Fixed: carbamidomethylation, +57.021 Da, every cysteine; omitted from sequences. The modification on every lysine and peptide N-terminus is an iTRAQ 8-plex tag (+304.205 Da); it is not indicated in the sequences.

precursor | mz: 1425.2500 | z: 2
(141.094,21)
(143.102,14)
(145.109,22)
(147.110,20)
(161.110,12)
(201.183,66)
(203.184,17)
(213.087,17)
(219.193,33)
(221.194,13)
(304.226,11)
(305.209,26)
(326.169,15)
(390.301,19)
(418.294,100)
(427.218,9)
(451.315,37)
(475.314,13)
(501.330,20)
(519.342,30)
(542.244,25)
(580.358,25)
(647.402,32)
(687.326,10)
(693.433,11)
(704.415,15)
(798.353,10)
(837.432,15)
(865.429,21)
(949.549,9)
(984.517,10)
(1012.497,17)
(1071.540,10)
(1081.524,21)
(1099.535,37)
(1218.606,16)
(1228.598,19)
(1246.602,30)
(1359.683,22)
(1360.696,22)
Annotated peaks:
451.315 y1
580.358 y2
693.433 y3
949.549 y5
418.294 b1
519.342 b2
865.429 b5
1012.497 b6
1099.535 b7
1246.602 b8
1359.683 b9
984.517 y14-NH3 2+
501.330 b2-H2O
1081.524 b7-H2O
1228.598 b8-H2O
390.301 a1
1071.540 a7
1218.606 a8
213.087 internal PD
326.169 internal LPD
427.218 internal PDLT
542.244 internal PDLTD
305.209 whole tag
1360.696 b9 isotope
Call: LTQ[Deamidated]GCFSFLPDLTDQQIEK - 0.75; else anything else - 0.25
Measured neutral mass: 2848.485 Da

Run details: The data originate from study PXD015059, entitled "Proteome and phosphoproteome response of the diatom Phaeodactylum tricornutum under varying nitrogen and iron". The sample analysed here came from Phaeodactylum tricornutum. Sample conditions: material: cells. Digestion: trypsin. Instrument: LTQ Orbitrap Velos.